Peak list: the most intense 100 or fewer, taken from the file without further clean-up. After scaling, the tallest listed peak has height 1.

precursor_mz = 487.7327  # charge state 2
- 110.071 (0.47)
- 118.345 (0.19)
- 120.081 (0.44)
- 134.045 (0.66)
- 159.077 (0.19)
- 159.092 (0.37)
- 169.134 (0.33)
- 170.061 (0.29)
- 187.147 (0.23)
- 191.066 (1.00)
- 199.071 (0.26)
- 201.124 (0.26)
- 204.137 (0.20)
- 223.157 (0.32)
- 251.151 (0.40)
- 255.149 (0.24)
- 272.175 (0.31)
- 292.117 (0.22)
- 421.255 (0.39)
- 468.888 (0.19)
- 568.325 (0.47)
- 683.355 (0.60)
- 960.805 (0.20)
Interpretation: HILGFDTGD (99%)
Mods: none
Elemental formula: C43H63N11O15
Calculated mass: 973.4505 Da
Mass error: +0.3 ppm
Intensity explained: 63%
Bond coverage: 6 of 8
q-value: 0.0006
Source protein: RNA transcription, translation and transport factor protein (RTRAF, Q9Y224)
Location: 186-194
Neutral mass: 973.451 Da
Cleavage: one end was not made by the enzyme
Order not fixed by the main ion series: H1-I2, L3-G4
Assignments: y1 (134.045) | y2 (191.066) | y3 (292.117) | b2 (251.151) | b4 (421.255) | b5 (568.325) | b6 (683.355) | a2 (223.157) | internal TG (159.077) | H immonium (110.071) | F immonium (120.081)

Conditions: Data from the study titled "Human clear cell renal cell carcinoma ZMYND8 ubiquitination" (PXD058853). Source species: Homo sapiens. Experimental condition: strain: HEK293T; material: cell lysate immunoprecipitate; genotype: overexpression of tagged ZMYND8, ubiquitin and SPOP. The peptides come from proteins digested with trypsin. Run on LTQ Orbitrap Elite. Fragments with a clear isotope pattern were recalculated as singly charged ions.